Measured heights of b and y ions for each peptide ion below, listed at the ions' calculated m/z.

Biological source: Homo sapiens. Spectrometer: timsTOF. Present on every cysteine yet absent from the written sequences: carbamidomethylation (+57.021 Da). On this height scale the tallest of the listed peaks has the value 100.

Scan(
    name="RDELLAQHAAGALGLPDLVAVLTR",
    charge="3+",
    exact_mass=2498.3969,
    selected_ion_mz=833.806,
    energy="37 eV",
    peak_list=[(482.254,33,"b8(2+)"),(488.319,23,"y4"),(492.298,56,"y9(2+)"),(553.291,17,"b10(2+)"),(559.356,29,"y5"),(581.802,31,"b11(2+)"),(617.320,100,"b12(2+)"),(627.346,20,"b5"),(658.425,4,"y6"),(673.862,57,"b13(2+)"),(698.383,19,"b6"),(702.373,25,"b14(2+)"),(758.915,39,"b15(2+)"),(826.442,29,"b7"),(837.489,35,"y17(2+)"),(886.536,22,"y8"),(983.588,26,"y9"),(1114.642,22,"y22(2+)"),(1153.694,17,"y11"),(1266.778,20,"y12"),(1394.837,19,"y14")]
)

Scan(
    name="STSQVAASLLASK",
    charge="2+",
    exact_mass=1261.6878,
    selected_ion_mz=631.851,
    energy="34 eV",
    peak_list=[(234.145,57,"y2"),(404.178,64,"b4"),(418.266,36,"y4"),(503.246,46,"b5"),(618.382,9,"y6"),(689.419,10,"y7"),(760.456,100,"y8"),(859.525,68,"y9"),(958.520,61,"b10"),(987.583,72,"y10"),(1074.615,45,"y11")]
)

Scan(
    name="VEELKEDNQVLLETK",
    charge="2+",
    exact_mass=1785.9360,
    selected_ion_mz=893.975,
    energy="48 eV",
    peak_list=[(358.161,72,"b3"),(377.203,67,"y3"),(490.287,63,"y4"),(603.371,100,"y5"),(702.440,73,"y6"),(728.383,49,"b6"),(830.498,72,"y7"),(843.409,74,"b7"),(1188.611,45,"y10")]
)

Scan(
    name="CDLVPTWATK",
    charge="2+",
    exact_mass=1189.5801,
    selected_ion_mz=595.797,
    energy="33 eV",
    peak_list=[(276.065,58,"b2"),(389.149,57,"b3"),(488.217,41,"b4"),(505.277,41,"y4"),(585.270,6,"b5"),(606.325,19,"y5"),(703.377,100,"y6"),(802.446,11,"y7"),(915.530,34,"y8"),(1030.557,21,"y9")]
)

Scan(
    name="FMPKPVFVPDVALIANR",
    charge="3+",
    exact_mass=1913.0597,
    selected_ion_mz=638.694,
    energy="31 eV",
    peak_list=[(360.199,88,"y3"),(484.780,100,"y9(2+)"),(586.367,32,"y5"),(657.404,61,"y6"),(700.385,56,"b6"),(756.473,29,"y7"),(818.483,35,"y15(2+)"),(847.453,63,"b7"),(871.500,54,"y8"),(946.522,35,"b8"),(968.552,32,"y9")]
)

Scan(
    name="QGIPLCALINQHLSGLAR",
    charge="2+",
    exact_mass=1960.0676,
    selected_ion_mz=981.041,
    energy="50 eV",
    peak_list=[(299.171,78,"b3"),(503.294,51,"y5"),(616.378,74,"y6"),(753.437,23,"y7"),(995.538,39,"y9"),(1108.622,100,"y10")]
)

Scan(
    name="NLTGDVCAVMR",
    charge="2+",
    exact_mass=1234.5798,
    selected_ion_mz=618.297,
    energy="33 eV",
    peak_list=[(306.159,27,"y2"),(386.203,12,"b4"),(405.228,22,"y3"),(476.265,34,"y4"),(501.230,18,"b5"),(600.299,19,"b6"),(636.296,100,"y5"),(735.364,58,"y6"),(850.391,21,"y7"),(907.412,59,"y8"),(1008.460,44,"y9"),(1121.544,19,"y10")]
)

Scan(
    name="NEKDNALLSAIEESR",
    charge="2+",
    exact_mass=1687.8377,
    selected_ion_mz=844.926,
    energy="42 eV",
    peak_list=[(244.093,48,"b2"),(262.151,29,"y2"),(372.188,26,"b3"),(391.194,6,"y3"),(487.215,32,"b4"),(520.236,60,"y4"),(601.258,21,"b5"),(633.320,9,"y5"),(672.295,50,"b6"),(704.357,32,"y6"),(785.379,16,"b7"),(791.389,100,"y7"),(898.463,27,"b8"),(904.473,63,"y8"),(985.495,6,"b9"),(1017.557,28,"y9"),(1056.532,16,"b10"),(1088.595,9,"y10"),(1169.616,6,"b11"),(1202.638,20,"y11"),(1317.664,29,"y12"),(1427.701,9,"b13"),(1445.759,17,"y13")]
)

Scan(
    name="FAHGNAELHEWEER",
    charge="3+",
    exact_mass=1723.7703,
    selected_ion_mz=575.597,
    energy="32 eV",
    peak_list=[(219.113,40,"b2"),(304.162,49,"y2"),(356.172,69,"b3"),(433.204,35,"y3"),(443.196,18,"y6(2+)"),(489.233,89,"b9(2+)"),(499.738,54,"y7(2+)"),(527.236,100,"b5"),(553.754,42,"b10(2+)"),(598.273,29,"b6"),(599.778,45,"y9(2+)"),(619.283,100,"y4"),(685.310,61,"y11(2+)"),(711.315,42,"b12(2+)"),(727.316,32,"b7"),(748.326,73,"y5"),(753.840,61,"y12(2+)"),(840.400,36,"b8"),(885.385,70,"y6"),(977.459,39,"b9"),(998.469,36,"y7"),(1127.512,36,"y8")]
)